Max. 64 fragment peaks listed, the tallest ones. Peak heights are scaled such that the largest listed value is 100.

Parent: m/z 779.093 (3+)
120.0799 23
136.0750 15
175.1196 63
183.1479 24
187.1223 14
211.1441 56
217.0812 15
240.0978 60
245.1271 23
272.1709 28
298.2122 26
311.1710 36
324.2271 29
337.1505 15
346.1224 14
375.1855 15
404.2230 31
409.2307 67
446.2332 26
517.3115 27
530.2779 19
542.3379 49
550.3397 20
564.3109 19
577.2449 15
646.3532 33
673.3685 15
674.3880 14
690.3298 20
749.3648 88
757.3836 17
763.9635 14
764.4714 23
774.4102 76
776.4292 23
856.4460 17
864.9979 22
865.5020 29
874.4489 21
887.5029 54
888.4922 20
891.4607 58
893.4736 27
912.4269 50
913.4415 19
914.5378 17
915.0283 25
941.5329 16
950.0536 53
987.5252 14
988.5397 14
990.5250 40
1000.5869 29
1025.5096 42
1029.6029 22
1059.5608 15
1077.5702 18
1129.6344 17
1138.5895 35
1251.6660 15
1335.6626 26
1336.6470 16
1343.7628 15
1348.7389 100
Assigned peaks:
y1: 175.1196
y2: 272.1709
y3: 409.2307
y6: 749.3648
y6(2+): 375.1855
y7: 912.4269
y8: 1025.5096
y9: 1138.5895
y10: 1251.6660
y11: 1348.7389
b3: 298.2122
b5: 542.3379
b6: 673.3685
b8: 874.4489
b9: 987.5252
b8-H2O: 856.4460
int IPL: 324.2271
int PFMSN: 577.2449
imm F: 120.0799
imm Y: 136.0750
Assignment: [Dimethyl]-VVAPFMSNIPLLLYPQDHPR - good
PTMs: dimethylation on the N-terminus | Explained intensity: 38% | Bond coverage: 13 of 19 | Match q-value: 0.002 | Source protein: Prosaposin (Psap, Q61207) | Protein positions: 166-185 | Taxon: Mus musculus | Measured neutral mass: 2334.257 Da

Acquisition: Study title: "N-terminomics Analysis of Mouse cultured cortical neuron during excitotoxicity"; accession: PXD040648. The analysed material came from Mus musculus. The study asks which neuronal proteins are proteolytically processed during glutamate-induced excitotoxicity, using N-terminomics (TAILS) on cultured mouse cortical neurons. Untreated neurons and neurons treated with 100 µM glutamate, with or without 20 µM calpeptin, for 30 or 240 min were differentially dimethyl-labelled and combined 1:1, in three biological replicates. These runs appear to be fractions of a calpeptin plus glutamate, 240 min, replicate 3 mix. Conditions of this sample: strain: C57BL/6; material: primary cortical neurons (embryonic, 7 days in vitro); medium: neurobasal medium with B27; extract: N-terminal peptide enrichment (TAILS); fraction: fraction 2. Enzyme: trypsin. Spectra were recorded on LTQ Orbitrap using HCD fragmentation.